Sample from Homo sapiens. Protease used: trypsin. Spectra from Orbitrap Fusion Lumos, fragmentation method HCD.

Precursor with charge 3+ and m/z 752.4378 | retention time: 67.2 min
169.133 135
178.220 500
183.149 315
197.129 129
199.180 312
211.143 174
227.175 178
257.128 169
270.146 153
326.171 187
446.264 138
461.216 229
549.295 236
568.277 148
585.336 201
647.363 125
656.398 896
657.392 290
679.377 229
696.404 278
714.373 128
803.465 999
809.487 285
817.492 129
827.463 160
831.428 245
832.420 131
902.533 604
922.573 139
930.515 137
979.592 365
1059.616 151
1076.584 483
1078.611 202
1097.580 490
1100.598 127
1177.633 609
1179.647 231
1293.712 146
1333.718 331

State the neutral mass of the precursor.
2254.292 Da, obtained as 3 × (m/z − 1.00728).

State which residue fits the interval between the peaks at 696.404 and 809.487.
For a gap of 113.083, the match is leucine or isoleucine (L/I), with residue mass 113.084.

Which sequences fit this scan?
1) LINGGIAGLIGVTC(+71.04)VFPIDLAK - probable

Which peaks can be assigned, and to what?
446.26	y4
656.40	y6
803.47	y7
902.53	y8
1076.58	y9
1177.63	y10
1333.72	y12
227.18	b2
696.40	b8
809.49	b9
922.57	b10
979.59	b11
679.38	b8-NH3
199.18	a2
183.15	int(PI-CO)
211.14	int(PI)
326.17	int(PID)

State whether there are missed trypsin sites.
There are none.

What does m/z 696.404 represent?
The peak at m/z 696.404 is assigned to b8, which represents the first 8 residues (LINGGIAG), charge 1+.